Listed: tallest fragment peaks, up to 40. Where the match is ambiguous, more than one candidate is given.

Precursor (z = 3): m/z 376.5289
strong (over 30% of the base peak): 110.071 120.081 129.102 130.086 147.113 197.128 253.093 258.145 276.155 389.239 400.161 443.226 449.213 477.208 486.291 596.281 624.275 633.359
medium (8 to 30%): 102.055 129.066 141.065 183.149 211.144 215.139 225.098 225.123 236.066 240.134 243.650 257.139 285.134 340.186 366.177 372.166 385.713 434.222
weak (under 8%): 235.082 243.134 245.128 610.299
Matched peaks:
| m/z | ion |
|---|---|
| 120.081 | immonium F |
| 477.208 | b4-18 |
| 253.093 | int DH |
| 147.113 | y1 |
| 486.291 | y4 |
| 258.145 | y2-18 |
| 624.275 | b5-18 |
| 129.102 | y1-18 |
| 110.071 | immonium H |
| 130.086 | y1-17 |
| 276.155 | y2 |
| 389.239 | y3 |
| 633.359 | y5 |
| 400.161 | int DHF |
| 443.226 | y7^2 |
| 215.139 | a2 |
| 225.098 | int DH-28 |
| 385.713 | y6^2 |
| 102.055 | a1 |
| 243.650 | y4^2 |
| 183.149 | int PL-28 |
| 340.186 | int PLE |
| 211.144 | int PL |
| 285.134 | int HF |
| 225.123 | b2-18 |
| 257.139 | int HF-28 |
| 366.177 | int LDH |
| 434.222 | y7-18^2 |
| 245.128 | int FP |
| 243.134 | b2 |
Shortlist:
1) ELDHFPLEK 99%
Mods: none | Monoisotopic mass: 1126.5659 Da | Precursor mass error: -0.9 ppm | Share of listed intensity explained: 80% | Cleavages seen: 7 of 8 | Protein match: Ferrochelatase, mitochondrial (FECH, P22830) | Protein's organism: Homo sapiens | Neutral mass: 1126.565 Da | Order not shown by the fragments: E1-L2

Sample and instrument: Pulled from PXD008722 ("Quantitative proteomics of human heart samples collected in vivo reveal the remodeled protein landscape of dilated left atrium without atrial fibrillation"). Species of origin: Homo sapiens. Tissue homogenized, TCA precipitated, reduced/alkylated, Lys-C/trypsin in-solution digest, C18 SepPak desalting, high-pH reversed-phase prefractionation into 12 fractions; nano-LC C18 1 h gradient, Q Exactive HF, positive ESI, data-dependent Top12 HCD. Recorded for this sample: material: right atrium biopsy; clinical group: mitral valve regurgitation; fraction: 8. The protein sample was treated with trypsin for digestion. The data were collected using HCD fragmentation.